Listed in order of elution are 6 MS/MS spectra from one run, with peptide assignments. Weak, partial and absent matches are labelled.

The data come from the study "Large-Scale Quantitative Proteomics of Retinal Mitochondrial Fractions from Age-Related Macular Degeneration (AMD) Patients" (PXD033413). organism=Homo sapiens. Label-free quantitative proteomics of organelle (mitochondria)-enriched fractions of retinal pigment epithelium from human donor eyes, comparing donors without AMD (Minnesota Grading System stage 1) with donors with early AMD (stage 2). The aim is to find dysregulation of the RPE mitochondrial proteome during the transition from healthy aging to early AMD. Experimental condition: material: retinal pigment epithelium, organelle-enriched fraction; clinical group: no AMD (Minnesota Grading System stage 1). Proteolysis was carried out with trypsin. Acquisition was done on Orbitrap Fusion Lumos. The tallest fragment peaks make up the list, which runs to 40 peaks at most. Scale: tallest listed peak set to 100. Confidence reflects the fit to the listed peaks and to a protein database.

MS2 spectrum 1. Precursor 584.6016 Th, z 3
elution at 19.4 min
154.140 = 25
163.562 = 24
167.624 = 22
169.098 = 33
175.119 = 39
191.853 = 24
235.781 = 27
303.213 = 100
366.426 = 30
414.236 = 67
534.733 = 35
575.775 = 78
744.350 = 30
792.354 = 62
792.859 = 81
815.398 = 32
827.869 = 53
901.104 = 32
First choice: PASVSENHDAGPDGDKR
Probability correct: 90%
Mass error: -2.3 ppm
Residues whose order the peaks leave open: S3-D9, G11-D15
Fragment ions:
| m/z | ion |
|---|---|
| 169.098 | b2 |
| 175.119 | y1 |
| 303.213 | y2 |
| 744.350 | y7 |
| 792.354 | y15 2+ |
| 792.859 | y15 2+ M+1 |
| 815.398 | y8 |
| 827.869 | y16 2+ |

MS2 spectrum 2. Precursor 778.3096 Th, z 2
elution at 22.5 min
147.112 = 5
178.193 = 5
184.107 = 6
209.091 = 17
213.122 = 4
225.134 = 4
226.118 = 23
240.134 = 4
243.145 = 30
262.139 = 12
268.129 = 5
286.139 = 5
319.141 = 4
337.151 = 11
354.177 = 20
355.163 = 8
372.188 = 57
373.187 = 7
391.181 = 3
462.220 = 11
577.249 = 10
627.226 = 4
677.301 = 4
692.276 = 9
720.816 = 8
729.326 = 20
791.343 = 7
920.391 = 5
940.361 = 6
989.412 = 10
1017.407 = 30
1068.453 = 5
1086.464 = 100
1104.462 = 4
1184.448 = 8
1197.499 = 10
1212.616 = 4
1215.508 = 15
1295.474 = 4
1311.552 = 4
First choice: NKEPS(+79.97)EVDDAEDK
Probability correct: 99%
Mass error: -2.6 ppm
Residues whose order the peaks leave open: N1-K2, P4-S5
Fragment ions:
| m/z | ion |
|---|---|
| 147.112 | y1 |
| 225.134 | b2-H2O |
| 226.118 | b2-NH3 |
| 243.145 | b2 |
| 262.139 | y2 |
| 354.177 | b3-H2O |
| 355.163 | b3-NH3 |
| 372.188 | b3 |
| 391.181 | y3 |
| 462.220 | y4 |
| 577.249 | y5 |
| 692.276 | y6 |
| 729.326 | precursor-H3PO4 2+ |
| 791.343 | y7 |
| 920.391 | y8 |
| 989.412 | y9-H3PO4 |
| 1086.464 | y10-H3PO4 |
| 1184.448 | y10 |
| 1215.508 | y11-H3PO4 |
| 1295.474 | y11-H2O |
| 1311.552 | b12-H3PO4 |

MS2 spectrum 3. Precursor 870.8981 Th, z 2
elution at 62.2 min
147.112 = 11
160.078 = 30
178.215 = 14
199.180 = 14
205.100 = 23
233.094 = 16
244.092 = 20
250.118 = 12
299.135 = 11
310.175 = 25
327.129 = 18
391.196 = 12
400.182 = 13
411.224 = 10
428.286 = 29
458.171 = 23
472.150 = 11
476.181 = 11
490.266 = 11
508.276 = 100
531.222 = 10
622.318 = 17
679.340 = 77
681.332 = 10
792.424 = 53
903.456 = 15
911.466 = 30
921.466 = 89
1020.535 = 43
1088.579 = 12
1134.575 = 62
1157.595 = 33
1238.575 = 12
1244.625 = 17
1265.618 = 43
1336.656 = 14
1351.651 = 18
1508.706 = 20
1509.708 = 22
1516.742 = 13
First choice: MTN(+0.98)GAMNVEIGNPTYK
Probability correct: 98%
Mass error: -2.4 ppm
Residues whose order the peaks leave open: M1-T2, N3-G4
Fragment ions:
| m/z | ion |
|---|---|
| 147.112 | y1 |
| 205.100 | a2 |
| 233.094 | b2 |
| 244.092 | int(N(+0.98)GA) |
| 310.175 | y2 |
| 411.224 | y3 |
| 458.171 | b5-H2O |
| 476.181 | b5 |
| 490.266 | y4-H2O |
| 508.276 | y4 |
| 622.318 | y5 |
| 679.340 | y6 |
| 792.424 | y7 |
| 903.456 | y8-H2O |
| 921.466 | y8 |
| 1020.535 | y9 |
| 1134.575 | y10 |
| 1265.618 | y11 |
| 1336.656 | y12 |
| 1508.706 | y14 |
| 1509.708 | y14 M+1 |

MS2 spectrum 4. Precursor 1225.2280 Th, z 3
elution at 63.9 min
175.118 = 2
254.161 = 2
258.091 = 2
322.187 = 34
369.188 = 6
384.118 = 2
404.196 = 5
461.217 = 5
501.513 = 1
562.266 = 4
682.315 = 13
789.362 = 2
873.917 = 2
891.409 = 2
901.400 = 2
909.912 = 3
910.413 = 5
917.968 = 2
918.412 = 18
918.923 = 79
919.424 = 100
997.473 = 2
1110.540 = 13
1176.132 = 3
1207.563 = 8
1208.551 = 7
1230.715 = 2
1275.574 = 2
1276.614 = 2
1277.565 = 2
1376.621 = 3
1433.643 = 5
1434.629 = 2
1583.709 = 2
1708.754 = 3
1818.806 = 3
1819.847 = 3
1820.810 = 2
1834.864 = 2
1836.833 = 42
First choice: no reliable match

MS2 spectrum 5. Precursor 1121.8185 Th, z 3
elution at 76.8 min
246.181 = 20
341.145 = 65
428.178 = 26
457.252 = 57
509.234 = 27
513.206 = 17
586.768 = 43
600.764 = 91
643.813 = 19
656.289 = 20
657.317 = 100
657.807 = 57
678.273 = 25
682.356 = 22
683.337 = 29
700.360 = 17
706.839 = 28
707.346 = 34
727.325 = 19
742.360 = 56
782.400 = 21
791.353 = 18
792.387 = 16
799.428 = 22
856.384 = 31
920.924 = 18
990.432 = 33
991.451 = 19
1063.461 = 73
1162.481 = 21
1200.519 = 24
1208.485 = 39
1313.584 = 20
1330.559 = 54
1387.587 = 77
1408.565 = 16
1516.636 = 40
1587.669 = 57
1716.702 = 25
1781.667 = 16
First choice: C(+39.99)GSGPVHISGQHLVAVEEDAESEDEEEEDVK
Probability correct: 35%
Other possibilities: anything else 65%
Fragment ions:
| m/z | ion |
|---|---|
| 246.181 | y2 |
| 600.764 | b12 2+ |
| 657.317 | b13 2+ |
| 678.273 | b7 |
| 706.839 | b14 2+ |
| 707.346 | b14 2+ M+1 |
| 742.360 | b15 2+ |
| 791.353 | b8 |
| 920.924 | b18 2+ |
| 1063.461 | b11 |
| 1200.519 | b12 |
| 1208.485 | y10 |
| 1313.584 | b13 |
| 1408.565 | y12 |
| 1781.667 | y15 |

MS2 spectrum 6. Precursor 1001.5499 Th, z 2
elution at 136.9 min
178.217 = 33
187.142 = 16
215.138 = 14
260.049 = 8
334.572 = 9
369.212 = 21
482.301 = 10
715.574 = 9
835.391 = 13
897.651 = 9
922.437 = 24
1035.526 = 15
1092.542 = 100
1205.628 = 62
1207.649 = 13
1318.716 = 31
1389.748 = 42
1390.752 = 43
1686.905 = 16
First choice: TITPTVALIGLSGFQAAGER
Probability correct: 90%
Mass error: -2.1 ppm
Residues whose order the peaks leave open: T1-I2, P4-V6, G13-R20
Fragment ions:
| m/z | ion |
|---|---|
| 187.142 | a2 |
| 215.138 | b2 |
| 369.212 | int(PTVA) |
| 835.391 | y8 |
| 922.437 | y9 |
| 1035.526 | y10 |
| 1092.542 | y11 |
| 1205.628 | y12 |
| 1318.716 | y13 |
| 1389.748 | y14 |
| 1390.752 | y14 M+1 |
| 1686.905 | y17 |